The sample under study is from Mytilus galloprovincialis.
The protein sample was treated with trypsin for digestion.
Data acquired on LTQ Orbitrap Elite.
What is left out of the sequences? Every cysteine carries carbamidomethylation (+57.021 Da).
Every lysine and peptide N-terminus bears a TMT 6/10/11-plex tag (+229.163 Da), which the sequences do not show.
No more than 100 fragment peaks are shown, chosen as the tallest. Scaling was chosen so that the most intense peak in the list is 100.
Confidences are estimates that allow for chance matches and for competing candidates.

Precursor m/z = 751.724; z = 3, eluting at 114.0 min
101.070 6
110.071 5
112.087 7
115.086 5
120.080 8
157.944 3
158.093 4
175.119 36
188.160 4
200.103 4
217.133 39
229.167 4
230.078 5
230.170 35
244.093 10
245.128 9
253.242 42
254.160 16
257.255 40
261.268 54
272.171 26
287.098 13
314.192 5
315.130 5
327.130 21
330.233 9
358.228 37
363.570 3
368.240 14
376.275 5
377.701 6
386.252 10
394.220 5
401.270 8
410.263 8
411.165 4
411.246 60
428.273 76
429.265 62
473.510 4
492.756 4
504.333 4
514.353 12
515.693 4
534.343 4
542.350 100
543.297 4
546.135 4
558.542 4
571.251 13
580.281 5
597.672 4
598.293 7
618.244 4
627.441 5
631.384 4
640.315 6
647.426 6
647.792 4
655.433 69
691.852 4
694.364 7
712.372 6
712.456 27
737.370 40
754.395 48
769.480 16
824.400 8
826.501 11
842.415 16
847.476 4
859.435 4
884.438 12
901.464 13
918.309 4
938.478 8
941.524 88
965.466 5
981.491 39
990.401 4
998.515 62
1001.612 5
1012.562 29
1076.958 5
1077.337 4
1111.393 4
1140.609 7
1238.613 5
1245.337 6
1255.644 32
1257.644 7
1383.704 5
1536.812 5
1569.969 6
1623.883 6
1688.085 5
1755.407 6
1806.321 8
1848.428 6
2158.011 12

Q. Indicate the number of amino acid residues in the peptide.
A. 19 residues long.

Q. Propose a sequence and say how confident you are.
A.
  QALLGGGDAQDPFPNDPRR, 99%

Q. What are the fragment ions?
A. y1 at 175.119, y3 at 428.273, y4 at 543.297, y6 at 754.395, y6^2 at 377.701, y7 at 901.464, y8 at 998.515, b1 at 358.228, b2 at 429.265, b3 at 542.350, b4 at 655.433, b5 at 712.456, b6 at 769.480, b7 at 826.501, b8 at 941.524, b9 at 1012.562, b11 at 1255.644, y1-NH3 at 158.093, y2-NH3 at 314.192, y3-H2O at 410.263, y3-NH3 at 411.246, y5-NH3 at 640.315, y6-NH3 at 737.370, y7-NH3 at 884.438, y8-NH3 at 981.491, b11-NH3 at 1238.613, a1 at 330.233, a2 at 401.270, a3 at 514.353, a4 at 627.441, internal AQ at 200.103, internal PF-CO at 217.133, internal ND at 230.078, internal QD at 244.093, internal PF at 245.128, internal PR at 254.160, internal GGGD at 287.098, internal DAQ at 315.130, internal PND at 327.130, internal PFPND at 571.251, internal PNDPR at 580.281, Q immonium at 101.070, R-NH3 immonium at 112.087, F immonium at 120.080, whole tag at 230.170

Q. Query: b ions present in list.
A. b1, b2, b3, b4, b5, b6, b7, b8, b9 and b11.

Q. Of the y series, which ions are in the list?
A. y1, y3, y4, y6, y7 and y8.